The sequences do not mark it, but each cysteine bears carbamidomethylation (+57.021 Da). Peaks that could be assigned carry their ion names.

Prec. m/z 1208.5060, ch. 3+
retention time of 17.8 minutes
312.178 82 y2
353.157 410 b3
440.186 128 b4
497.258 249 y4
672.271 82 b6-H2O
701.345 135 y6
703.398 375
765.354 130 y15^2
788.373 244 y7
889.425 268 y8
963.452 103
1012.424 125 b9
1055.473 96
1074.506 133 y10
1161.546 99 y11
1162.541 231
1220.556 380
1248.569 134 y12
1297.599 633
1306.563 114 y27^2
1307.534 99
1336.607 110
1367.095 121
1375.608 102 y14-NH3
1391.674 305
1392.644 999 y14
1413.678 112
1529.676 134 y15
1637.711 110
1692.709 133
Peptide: SHQSSYGQHGSGSSQSSGYGQHGSSSGQTSGFGQHR [90%]
Modified residues: none; Calculated mass: 3622.5191 Da; Error: -6.3 ppm; Intensity explained: 56%; Cleavages seen: 13 of 35; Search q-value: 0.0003; Protein: Filaggrin-2 (FLG2, Q5D862); Taxon: Homo sapiens; Precursor neutral mass: 3622.496 Da; Order taken from the database: S1-Q3, S5-H9, G10-Q21, G23-S24, G27-Q28, G31-F32, G33-Q34, H35-R36

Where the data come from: Source species: Homo sapiens. Digestion enzyme: trypsin. Data were collected on LTQ Orbitrap Velos.